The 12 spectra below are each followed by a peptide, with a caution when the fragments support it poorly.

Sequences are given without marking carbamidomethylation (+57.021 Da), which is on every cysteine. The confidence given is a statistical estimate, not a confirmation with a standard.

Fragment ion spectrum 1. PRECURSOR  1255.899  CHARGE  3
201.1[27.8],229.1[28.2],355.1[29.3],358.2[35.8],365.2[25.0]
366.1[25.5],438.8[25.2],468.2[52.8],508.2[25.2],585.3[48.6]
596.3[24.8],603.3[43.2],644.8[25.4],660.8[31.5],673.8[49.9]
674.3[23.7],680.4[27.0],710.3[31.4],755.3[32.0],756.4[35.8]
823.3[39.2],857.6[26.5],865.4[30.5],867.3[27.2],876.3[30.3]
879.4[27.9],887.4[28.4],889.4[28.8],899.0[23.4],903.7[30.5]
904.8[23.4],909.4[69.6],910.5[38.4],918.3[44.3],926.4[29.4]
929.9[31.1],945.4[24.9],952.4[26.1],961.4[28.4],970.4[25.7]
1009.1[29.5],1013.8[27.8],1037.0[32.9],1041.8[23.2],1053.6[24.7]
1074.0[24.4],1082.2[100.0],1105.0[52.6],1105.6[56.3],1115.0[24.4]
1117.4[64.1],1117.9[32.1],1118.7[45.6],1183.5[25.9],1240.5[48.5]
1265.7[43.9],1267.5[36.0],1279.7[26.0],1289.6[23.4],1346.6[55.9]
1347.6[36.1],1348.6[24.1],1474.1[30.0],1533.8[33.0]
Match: no reliable match
Observed mass: 3764.675 Da

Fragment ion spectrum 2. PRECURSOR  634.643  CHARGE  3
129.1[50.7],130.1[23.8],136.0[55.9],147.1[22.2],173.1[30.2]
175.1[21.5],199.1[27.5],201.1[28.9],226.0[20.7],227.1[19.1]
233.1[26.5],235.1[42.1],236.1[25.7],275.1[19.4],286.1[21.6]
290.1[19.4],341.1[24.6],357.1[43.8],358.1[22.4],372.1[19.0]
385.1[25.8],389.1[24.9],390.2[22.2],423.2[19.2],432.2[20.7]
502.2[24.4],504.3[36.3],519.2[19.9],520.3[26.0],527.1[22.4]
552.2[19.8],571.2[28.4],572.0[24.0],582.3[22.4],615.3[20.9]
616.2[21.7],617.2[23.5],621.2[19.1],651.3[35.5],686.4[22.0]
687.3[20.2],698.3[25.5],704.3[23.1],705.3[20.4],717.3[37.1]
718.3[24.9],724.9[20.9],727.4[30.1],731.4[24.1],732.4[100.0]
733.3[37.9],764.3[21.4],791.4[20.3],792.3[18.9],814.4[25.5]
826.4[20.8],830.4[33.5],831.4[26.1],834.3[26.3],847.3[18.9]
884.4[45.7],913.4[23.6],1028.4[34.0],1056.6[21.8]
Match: none found
Observed mass: 1900.907 Da

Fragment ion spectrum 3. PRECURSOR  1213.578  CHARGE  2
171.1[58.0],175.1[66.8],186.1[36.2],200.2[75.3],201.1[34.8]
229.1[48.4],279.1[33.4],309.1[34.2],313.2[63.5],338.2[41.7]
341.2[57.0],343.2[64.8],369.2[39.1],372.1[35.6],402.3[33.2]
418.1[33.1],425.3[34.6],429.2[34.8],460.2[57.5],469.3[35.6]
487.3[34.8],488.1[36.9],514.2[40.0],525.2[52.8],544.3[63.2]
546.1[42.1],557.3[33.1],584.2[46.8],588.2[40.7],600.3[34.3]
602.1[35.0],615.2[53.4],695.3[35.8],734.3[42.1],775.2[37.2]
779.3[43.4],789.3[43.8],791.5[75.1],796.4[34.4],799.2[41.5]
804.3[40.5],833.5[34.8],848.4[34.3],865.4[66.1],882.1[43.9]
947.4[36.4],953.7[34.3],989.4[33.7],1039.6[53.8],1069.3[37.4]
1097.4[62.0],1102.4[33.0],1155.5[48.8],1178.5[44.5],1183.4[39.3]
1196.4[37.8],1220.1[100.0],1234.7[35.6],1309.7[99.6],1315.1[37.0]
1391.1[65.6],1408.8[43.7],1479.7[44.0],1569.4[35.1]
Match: NIDYDLVNAVLGDNDAEYKER
Confidence: moderate, 80%
Close rivals: something unlisted (very weak, 20%)
Observed mass: 2425.141 Da
Ion assignments: 175.1 is y1, 1196.4 is y10, 1309.7 is y11, 1408.8 is y12, 1479.7 is y13, 343.2 is b3, 734.3 is b6, 833.5 is b7, 947.4 is b8, 200.2 is a2

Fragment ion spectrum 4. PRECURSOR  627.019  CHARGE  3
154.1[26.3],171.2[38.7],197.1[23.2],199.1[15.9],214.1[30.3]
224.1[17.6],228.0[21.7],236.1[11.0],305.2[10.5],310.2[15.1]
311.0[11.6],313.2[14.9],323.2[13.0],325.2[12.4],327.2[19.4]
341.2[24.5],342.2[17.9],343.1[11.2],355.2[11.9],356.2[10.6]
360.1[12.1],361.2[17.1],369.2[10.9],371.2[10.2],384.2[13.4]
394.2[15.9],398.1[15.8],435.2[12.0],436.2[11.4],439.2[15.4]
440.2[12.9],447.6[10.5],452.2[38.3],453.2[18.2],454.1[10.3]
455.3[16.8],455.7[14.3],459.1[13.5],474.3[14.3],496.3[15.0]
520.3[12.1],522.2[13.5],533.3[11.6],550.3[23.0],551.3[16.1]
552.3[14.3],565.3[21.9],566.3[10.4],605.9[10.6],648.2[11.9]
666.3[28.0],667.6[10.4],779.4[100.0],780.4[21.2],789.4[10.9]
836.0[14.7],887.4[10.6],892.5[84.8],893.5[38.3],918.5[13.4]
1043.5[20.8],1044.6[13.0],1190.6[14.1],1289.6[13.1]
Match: none found
Observed mass: 1878.035 Da

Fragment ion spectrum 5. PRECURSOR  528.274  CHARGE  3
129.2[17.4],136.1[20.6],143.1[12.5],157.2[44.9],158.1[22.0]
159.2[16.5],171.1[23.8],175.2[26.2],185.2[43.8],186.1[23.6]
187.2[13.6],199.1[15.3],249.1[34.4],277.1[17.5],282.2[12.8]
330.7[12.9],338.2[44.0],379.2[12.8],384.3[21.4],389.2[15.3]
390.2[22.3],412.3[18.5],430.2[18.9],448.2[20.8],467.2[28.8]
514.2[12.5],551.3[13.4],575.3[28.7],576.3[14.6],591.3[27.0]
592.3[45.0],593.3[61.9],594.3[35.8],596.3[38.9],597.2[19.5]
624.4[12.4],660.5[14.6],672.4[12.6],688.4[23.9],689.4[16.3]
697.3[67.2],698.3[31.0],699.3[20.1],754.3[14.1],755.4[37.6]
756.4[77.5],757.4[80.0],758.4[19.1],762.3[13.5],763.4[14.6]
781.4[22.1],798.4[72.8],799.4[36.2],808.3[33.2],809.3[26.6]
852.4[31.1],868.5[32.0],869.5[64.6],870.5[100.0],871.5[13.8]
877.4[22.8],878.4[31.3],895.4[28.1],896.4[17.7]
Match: FEKLGIPTTEEYR
Confidence: very strong, 99%
Share of listed intensity explained: 36%
Cleavages seen: 9 of 12
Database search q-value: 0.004
From protein: Probable fructose-bisphosphate aldolase class 1 (Tery_1687, Q114W6)
Observed mass: 1581.800 Da
Ion assignments: 175.2 is y1, 338.2 is y2, 467.2 is y3, 596.3 is y4, 697.3 is y5, 798.4 is y6, 895.4 is y7, 448.2 is y7++, 277.1 is b2, 575.3 is b5, 688.4 is b6, 157.2 is y1-H2O, 877.4 is y7-H2O, 384.3 is b7-H2O++, 249.1 is a2, 136.1 is imm Y, 576.3 is b5 M+1, 597.2 is y4 M+1, 698.3 is y5 M+1, 799.4 is y6 M+1, 896.4 is y7 M+1

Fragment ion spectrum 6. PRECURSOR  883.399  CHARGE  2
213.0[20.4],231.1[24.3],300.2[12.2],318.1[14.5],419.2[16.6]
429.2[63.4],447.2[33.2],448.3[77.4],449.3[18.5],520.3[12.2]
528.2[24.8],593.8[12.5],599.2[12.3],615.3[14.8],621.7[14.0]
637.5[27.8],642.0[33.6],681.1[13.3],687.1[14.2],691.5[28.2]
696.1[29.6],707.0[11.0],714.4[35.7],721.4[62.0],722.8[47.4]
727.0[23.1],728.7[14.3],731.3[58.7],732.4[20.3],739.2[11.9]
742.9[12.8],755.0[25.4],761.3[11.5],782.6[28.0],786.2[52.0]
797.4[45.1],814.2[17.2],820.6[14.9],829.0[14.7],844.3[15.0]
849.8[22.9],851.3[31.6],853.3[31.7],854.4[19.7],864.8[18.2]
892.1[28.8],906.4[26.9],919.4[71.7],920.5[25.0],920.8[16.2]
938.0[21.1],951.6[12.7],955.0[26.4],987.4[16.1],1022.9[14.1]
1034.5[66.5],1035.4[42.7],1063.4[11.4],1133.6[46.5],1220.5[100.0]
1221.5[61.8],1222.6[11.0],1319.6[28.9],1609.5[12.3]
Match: unidentified
Observed mass: 1764.783 Da

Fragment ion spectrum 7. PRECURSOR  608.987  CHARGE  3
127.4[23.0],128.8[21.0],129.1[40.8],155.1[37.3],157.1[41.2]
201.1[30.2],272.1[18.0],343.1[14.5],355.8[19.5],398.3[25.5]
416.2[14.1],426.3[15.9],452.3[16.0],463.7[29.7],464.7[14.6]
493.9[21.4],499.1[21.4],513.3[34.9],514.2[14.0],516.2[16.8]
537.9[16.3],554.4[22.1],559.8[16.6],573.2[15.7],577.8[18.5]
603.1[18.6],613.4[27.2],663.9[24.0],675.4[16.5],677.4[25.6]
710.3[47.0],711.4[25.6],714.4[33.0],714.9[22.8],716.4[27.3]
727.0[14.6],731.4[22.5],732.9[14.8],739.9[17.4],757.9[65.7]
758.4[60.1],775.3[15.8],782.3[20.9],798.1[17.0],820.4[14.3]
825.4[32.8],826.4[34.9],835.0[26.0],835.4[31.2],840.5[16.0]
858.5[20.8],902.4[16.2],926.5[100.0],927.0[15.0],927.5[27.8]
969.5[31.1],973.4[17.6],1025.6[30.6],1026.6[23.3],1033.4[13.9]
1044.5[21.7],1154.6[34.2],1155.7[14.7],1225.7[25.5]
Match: no reliable match
Observed mass: 1823.939 Da

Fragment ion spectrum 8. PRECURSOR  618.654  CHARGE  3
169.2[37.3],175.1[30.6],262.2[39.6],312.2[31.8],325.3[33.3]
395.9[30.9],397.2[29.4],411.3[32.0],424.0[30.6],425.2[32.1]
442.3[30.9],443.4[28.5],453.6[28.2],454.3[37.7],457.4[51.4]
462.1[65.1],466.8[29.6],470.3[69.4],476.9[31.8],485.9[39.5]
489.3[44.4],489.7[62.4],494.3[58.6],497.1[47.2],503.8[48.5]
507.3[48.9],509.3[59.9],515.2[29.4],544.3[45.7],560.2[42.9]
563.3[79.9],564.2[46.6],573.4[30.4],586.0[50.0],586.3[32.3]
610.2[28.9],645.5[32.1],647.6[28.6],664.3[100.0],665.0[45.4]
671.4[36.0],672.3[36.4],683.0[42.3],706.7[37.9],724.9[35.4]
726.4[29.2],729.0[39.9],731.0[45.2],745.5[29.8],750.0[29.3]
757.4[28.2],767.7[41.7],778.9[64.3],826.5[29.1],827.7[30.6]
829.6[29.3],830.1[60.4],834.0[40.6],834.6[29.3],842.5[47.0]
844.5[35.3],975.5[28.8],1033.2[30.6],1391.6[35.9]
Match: no confident match
Observed mass: 1852.940 Da

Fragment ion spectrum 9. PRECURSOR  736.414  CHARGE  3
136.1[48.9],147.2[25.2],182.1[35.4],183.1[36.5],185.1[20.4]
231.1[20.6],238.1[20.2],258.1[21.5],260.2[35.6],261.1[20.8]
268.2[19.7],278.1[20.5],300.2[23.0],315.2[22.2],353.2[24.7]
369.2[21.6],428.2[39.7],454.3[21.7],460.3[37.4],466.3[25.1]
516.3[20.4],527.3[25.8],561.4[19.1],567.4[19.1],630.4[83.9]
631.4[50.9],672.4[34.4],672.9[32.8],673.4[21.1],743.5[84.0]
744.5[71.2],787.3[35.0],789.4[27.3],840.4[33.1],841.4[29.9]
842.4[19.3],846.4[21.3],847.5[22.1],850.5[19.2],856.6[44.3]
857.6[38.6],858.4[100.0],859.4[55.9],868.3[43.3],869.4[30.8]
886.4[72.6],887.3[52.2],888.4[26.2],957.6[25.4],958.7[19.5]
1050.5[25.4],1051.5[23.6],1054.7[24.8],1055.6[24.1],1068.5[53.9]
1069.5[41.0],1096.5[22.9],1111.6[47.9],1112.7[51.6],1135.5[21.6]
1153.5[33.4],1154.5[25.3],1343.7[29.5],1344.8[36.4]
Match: no confident match
Observed mass: 2206.220 Da

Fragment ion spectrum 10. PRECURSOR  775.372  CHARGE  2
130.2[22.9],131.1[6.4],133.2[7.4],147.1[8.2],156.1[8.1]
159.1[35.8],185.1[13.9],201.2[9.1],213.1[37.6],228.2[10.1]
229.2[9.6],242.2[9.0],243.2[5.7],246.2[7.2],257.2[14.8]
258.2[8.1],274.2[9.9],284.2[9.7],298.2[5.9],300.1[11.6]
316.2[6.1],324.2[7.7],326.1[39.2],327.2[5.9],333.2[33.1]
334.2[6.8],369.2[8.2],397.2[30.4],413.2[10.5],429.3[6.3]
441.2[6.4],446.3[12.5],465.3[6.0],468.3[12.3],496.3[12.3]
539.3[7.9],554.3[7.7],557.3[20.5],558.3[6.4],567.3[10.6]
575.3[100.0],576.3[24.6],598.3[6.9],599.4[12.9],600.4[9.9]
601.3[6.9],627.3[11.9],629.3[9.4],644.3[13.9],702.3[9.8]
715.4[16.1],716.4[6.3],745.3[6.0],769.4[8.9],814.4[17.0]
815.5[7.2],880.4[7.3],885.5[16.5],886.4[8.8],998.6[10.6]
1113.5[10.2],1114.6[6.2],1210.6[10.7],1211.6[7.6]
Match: none found
Observed mass: 1548.729 Da

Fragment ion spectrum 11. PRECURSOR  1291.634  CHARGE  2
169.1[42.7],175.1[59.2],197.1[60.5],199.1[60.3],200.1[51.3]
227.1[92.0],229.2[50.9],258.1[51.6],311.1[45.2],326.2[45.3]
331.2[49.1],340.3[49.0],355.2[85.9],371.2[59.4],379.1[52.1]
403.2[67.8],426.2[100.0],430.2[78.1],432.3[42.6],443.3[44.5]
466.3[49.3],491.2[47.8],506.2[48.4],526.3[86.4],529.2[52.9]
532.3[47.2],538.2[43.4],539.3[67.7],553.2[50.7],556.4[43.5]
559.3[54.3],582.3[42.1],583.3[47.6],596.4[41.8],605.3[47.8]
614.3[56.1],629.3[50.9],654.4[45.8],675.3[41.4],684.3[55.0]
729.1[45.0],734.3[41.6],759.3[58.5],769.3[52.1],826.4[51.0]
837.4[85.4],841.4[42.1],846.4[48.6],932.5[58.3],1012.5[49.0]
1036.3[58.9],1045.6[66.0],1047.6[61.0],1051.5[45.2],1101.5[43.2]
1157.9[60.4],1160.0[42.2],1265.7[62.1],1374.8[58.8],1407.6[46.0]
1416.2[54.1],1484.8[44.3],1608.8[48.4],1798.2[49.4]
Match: none found
Observed mass: 2581.253 Da

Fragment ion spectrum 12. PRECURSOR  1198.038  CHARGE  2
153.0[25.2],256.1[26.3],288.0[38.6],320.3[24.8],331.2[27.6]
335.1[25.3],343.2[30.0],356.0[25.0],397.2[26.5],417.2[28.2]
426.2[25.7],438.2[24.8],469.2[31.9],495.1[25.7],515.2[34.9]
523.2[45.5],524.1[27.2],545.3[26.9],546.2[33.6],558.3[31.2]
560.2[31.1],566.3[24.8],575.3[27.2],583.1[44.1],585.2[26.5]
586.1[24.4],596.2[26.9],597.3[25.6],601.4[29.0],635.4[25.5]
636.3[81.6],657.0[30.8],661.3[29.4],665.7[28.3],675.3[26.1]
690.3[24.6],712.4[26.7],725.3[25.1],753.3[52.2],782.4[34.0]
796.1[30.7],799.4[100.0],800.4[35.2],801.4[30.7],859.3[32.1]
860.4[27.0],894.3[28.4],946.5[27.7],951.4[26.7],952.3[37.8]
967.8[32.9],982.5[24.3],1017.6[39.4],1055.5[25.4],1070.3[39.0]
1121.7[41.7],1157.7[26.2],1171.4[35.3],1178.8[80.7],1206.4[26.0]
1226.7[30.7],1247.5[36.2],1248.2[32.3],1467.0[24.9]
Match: unidentified
Observed mass: 2394.061 Da

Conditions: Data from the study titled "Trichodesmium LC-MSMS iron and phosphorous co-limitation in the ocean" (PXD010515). The specimen is from Trichodesmium erythraeum IMS101. Recorded for this sample: strain: IMS101. Peptides were generated by digestion with trypsin. These spectra were measured on Orbitrap Fusion. Fragment tolerance: 0.5 m/z.